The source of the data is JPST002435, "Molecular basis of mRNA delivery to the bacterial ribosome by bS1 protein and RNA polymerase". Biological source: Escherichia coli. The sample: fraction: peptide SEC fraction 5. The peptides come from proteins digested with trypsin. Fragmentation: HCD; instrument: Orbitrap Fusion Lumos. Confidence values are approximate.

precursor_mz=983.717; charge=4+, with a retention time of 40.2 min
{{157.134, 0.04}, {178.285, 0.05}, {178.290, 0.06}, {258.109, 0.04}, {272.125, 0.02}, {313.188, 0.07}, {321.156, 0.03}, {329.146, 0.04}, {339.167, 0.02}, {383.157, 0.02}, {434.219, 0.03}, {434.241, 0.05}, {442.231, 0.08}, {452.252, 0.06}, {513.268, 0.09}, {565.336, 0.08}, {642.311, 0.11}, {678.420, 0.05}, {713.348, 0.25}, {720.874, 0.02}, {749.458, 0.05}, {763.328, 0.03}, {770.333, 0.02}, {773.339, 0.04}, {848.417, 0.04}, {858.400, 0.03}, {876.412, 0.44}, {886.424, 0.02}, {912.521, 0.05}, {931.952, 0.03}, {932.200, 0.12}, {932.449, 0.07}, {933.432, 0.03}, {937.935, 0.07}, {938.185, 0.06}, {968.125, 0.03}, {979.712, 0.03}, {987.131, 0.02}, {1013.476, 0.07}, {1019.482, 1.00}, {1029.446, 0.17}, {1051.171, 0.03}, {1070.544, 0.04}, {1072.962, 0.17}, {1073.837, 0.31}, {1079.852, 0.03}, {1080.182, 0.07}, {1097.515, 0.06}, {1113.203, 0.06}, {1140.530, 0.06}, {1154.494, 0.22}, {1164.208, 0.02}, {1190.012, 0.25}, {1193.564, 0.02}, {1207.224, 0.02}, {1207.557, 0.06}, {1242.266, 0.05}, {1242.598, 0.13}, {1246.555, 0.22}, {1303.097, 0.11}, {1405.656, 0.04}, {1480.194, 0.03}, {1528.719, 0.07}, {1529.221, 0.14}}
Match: AIQEAEAYPGPSLIIAYSPC(+57.02)EEHGYDLALSHDQMR (prob. 98%)
Mods: carbamidomethylation on C20
Chemical formula: C172H259N45O57S2
Calculated monoisotopic mass: 3930.8193 Da
Cleavages seen: 19 of 34
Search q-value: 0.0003
From protein: Probable pyruvate-flavodoxin oxidoreductase (ydbK, P52647)
Neutral mass: 3930.839 Da
Order not fixed by the main ion series: A1-Q3, P11-L13, P19-H23, G24-D26, L27-A28, S30-D32, Q33-R35
Fragment matches:
1019.482,y27+++
876.412,b8
1073.837,y28+++
1190.012,y20++
713.348,b7
1154.494,y19++
1246.555,y21++
1072.962,y18++
1029.446,y17++
1529.221,y27++ isotope
642.311,b6
1303.097,y22++
513.268,b5
565.336,int. PGPSLI
442.231,b4
313.188,b3
1528.719,y27++
1207.557,y32+++ isotope
1140.530,y30+++
1097.515,y29+++
452.252,int. PGPSL
258.109,int. QE
773.339,y6
1070.544,y9
157.134,a2
329.146,int. QEA
1405.656,y12
848.417,a8
434.219,y3
968.125,y25+++
858.400,b8-H2O
1480.194,y26++
1164.208,y31+++
886.424,y7
1207.224,y32+++
272.125,int. AEA
987.131,y26+++
339.167,int. PGPS